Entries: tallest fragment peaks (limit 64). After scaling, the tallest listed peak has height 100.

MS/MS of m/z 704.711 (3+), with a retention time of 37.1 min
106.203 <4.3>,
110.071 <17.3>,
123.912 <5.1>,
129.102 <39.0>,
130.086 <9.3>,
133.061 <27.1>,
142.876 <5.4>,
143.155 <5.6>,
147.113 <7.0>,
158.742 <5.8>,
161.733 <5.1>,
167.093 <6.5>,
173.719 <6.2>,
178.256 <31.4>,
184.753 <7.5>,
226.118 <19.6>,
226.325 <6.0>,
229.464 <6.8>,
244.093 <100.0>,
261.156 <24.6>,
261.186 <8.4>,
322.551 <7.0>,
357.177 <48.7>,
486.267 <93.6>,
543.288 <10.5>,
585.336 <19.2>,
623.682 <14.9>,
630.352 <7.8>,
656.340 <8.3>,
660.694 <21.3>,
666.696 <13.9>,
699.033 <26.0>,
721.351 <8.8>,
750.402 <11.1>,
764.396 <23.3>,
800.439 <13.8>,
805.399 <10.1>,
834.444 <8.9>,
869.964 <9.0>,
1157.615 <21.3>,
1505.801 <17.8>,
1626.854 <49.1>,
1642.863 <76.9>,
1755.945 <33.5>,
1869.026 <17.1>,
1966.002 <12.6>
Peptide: DQLIHNLLKEEH(cam)VPQNK, very low / DQLIHNLLK(cam)EEHVPQNK, very low / DQLIHNLLKE(cam)EHVPQNK, very low / DQLIHNLLKEE(cam)HVPQNK, very low
Peak identities (top candidate): y1 +K (147.11); y2 +N (261.16); y4 +PQ (486.27); y5 +V (585.34); y12 (1505.80); y13 +H (1642.86); y14 +I (1755.95); y15 +L (1869.03); y15+++ (623.68); b2 +DQ (244.09); b3 +L (357.18); b6 +IHN (721.35); b7 +L (834.44); b12++ (764.40); b13 +V (1626.85); b16 +PQN (1966.00); y1-H2O (129.10); y1-NH3 (130.09); y14-NH3++ (869.96); precursor-NH3+++ (699.03); int(PQ) (226.12); Imm-H (110.07)

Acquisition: The sample: material: aldolase protein. Digestion enzyme: trypsin. Fragment ions were generated by HCD.